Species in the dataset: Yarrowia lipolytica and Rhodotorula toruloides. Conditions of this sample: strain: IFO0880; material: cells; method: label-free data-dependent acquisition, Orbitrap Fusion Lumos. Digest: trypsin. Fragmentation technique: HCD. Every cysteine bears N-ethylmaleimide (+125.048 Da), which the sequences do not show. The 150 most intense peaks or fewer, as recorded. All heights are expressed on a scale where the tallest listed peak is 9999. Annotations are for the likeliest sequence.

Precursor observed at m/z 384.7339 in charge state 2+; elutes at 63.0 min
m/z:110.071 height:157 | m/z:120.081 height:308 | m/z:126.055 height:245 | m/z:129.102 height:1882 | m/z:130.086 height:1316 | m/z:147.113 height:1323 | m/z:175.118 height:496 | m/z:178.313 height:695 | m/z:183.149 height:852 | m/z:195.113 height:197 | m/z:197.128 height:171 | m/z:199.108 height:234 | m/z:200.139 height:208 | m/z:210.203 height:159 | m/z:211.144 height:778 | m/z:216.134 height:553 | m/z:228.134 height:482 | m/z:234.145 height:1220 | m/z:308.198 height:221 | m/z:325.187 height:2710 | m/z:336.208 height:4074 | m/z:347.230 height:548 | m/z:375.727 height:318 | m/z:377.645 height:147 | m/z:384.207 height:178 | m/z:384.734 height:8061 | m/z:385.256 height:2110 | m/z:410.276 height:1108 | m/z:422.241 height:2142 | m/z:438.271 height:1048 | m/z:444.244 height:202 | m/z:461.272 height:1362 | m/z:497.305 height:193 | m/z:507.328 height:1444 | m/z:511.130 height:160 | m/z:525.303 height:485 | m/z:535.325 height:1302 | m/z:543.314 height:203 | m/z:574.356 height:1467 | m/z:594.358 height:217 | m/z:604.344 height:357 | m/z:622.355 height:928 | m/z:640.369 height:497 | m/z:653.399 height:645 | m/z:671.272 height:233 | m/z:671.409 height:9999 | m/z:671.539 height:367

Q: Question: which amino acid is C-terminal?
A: Lysine, K.

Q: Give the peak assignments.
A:
147.113: y1 +K
234.145: y2 +S
347.230: y3 +I
461.272: y4 +N
574.356: y5 +L
671.409: y6 +P
336.208: y6 2+
195.113: b2 +PP
308.198: b3 +L
422.241: b4 +N
535.325: b5 +I
622.355: b6 +S
129.102: y1-H2O
130.086: y1-NH3
216.134: y2-H2O
444.244: y4-NH3
653.399: y6-H2O
604.344: b6-H2O
507.328: a5
594.358: a6
375.727: parent-H2O 2+
384.734: parent 2+
183.149: int PL-CO
200.139: int LN-CO
211.144: int PL
228.134: int LN
325.187: int PLN
438.271: int PLNI
525.303: int PLNIS

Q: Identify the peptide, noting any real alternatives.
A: PPLNISK
Est. probability: 0.99

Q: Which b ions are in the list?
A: b2, b3, b4, b5 and b6.

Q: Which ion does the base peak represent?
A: The peak at m/z 671.409 belongs to y6, i.e. the last 6 residues (PLNISK), charge 1+.